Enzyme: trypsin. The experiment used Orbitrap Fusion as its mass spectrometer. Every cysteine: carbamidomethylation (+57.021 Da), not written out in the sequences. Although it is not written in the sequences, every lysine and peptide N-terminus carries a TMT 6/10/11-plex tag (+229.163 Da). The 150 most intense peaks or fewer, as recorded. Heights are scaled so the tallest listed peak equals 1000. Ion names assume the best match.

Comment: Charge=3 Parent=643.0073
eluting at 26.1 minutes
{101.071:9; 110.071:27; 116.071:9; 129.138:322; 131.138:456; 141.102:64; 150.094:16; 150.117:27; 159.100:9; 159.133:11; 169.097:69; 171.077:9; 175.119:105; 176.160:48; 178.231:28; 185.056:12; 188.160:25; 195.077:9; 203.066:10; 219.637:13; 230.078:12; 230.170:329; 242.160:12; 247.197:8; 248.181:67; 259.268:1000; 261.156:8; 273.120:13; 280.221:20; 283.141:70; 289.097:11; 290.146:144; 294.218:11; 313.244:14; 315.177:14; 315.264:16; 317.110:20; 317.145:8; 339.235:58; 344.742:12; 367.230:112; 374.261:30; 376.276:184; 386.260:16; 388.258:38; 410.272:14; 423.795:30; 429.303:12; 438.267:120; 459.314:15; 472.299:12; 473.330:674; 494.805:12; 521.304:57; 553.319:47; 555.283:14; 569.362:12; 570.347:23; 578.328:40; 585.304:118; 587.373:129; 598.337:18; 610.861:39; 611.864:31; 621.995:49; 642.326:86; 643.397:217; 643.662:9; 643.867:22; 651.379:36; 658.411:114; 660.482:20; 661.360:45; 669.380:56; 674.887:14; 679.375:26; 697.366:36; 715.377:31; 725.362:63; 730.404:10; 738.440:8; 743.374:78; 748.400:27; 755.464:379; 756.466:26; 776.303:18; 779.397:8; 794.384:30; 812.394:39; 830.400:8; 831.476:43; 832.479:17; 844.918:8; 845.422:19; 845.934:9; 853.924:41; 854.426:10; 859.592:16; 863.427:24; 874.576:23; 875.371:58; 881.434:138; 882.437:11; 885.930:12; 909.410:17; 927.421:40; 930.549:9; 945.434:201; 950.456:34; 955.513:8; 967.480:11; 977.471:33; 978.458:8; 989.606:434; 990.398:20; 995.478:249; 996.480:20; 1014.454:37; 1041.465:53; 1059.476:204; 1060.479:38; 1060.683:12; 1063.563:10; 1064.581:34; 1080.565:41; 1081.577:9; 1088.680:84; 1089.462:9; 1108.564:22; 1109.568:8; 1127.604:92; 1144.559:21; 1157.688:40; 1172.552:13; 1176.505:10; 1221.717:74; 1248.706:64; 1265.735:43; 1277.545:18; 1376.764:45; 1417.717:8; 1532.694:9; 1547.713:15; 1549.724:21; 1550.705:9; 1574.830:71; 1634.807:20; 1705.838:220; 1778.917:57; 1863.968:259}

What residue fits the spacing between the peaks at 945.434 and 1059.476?
Between the peaks lies a gap of 114.042, matching asparagine (N), for which the residue mass is 114.043.

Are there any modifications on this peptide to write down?
Yes, the following: oxidation on M3.

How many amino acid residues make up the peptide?
14 residues in total.

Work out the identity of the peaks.
  376.276 y1
  473.330 y2
  587.373 y3
  658.411 y4
  755.464 y5
  367.230 b1
  438.267 b2
  219.637 b2++
  585.304 b3
  743.374 b5
  830.400 b6
  945.434 b7
  1059.476 b8
  1172.552 b9
  569.362 y3-H2O
  570.347 y3-NH3
  738.440 y5-NH3
  521.304 b3-CH4SO
  578.328 b4-CH4SO
  679.375 b5-CH4SO
  725.362 b5-H2O
  812.394 b6-H2O
  881.434 b7-CH4SO
  927.421 b7-H2O
  995.478 b8-CH4SO
  1041.465 b8-H2O
  1108.564 b9-CH4SO
  339.235 a1
  410.272 a2
  715.377 a5
  1144.559 a9
  283.141 PAN internal
  317.110 SDN internal
  110.071 imm(H)
  230.170 tag ion
  129.138 reporter
  131.138 reporter
  756.466 y5 M+1
  882.437 b7-CH4SO M+1
  996.480 b8-CH4SO M+1
  1060.479 b8 M+1
  1109.568 b9-CH4SO M+1

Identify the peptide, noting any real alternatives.
1) HAM[+15.9949]GTSDNIPANPK: 99%

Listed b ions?
b1, b2, b3, b5, b6, b7, b8 and b9.